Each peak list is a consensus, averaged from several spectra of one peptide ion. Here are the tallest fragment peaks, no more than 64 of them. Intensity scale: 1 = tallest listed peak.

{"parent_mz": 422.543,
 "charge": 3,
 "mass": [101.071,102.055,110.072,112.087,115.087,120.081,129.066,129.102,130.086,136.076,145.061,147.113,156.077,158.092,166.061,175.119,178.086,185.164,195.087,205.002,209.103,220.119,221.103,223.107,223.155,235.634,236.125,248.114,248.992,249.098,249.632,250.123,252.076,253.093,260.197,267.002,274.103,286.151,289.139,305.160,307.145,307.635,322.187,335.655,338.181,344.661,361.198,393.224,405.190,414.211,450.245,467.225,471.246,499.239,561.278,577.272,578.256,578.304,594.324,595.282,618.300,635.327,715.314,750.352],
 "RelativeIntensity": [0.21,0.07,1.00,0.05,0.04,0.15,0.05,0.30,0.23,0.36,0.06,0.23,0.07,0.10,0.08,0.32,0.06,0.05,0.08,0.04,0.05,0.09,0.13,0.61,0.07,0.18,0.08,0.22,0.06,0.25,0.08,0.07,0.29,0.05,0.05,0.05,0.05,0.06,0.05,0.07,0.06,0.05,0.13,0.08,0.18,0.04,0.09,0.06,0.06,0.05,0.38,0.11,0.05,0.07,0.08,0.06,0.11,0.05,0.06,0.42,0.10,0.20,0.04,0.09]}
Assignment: QHIHN[+0.9840]GQGAFR
Confidence: 99%
Mods: deamidation on N5 | Elemental formula: C54H80N20O16 | Source protein: 2-oxoglutarate dehydrogenase E1 component (sucA, P0AFG3) | Position in protein: 643-653 | Organism: Escherichia coli
Peak annotations: 110.072 (imm H), 450.245 (y4), 175.119 (y1), 249.098 (b2-NH3), 248.114 (b2-H2O), 101.071 (a1), 635.327 (y6), 120.081 (imm F), 322.187 (y2), 618.300 (y6-NH3), 158.092 (y1-NH3), 361.198 (b3-H2O), 750.352 (y7), 561.278 (y5-NH3), 335.655 (b6-H2O^2+), 249.632 (b4-H2O^2+), 250.123 (b4-NH3^2+), 499.239 (b4-NH3), 305.160 (y2-NH3), 393.224 (y3), 307.145 (b5-H2O^2+), 129.066 (internal GA), 578.304 (y5), 253.093 (internal HN[+0.9840]), 112.087 (imm R-NH3), 307.635 (b5-NH3^2+), 344.661 (b6^2+)

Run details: Derived from Escherichia coli. The experiment used HCD for fragmentation.